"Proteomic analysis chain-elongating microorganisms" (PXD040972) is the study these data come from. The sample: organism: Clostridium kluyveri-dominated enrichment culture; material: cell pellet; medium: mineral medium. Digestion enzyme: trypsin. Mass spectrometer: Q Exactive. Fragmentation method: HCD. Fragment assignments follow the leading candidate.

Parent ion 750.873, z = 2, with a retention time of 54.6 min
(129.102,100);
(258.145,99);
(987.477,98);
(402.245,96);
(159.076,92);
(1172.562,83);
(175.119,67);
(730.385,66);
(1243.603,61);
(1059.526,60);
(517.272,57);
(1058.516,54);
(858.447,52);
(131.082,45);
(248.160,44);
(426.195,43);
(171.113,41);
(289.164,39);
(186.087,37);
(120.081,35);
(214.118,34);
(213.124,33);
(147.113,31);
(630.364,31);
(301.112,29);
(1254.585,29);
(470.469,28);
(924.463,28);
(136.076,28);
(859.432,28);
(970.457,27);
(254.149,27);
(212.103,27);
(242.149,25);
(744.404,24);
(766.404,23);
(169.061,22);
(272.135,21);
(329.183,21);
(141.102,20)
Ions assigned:
- y1 +R, 175.12
- y2 +N, 289.16
- y3 +L, 402.25
- y4 +D, 517.27
- y5 +L, 630.36
- y6 +N, 744.40
- y7 +N, 858.45
- y8 +E, 987.48
- y9 +A, 1058.52
- y10 +N, 1172.56
- y11 +A, 1243.60
- b2 +SA, 159.08
- b3 +V, 258.15
- b4 +A, 329.18
- y2-NH3, 272.14
- y8-NH3, 970.46
- b5-NH3, 426.20
- a2, 131.08
- internal AV, 171.11
- internal AN, 186.09
- internal AVA, 242.15
- y9 M+1, 1059.53
First choice: SAVANAENNLDLNR - 99%
Chemical formula: C60H101N21O24
Explained intensity: 65%
Bond coverage: 12 of 13
Measured neutral mass: 1499.731 Da
Residues whose order the peaks leave open: S1-A2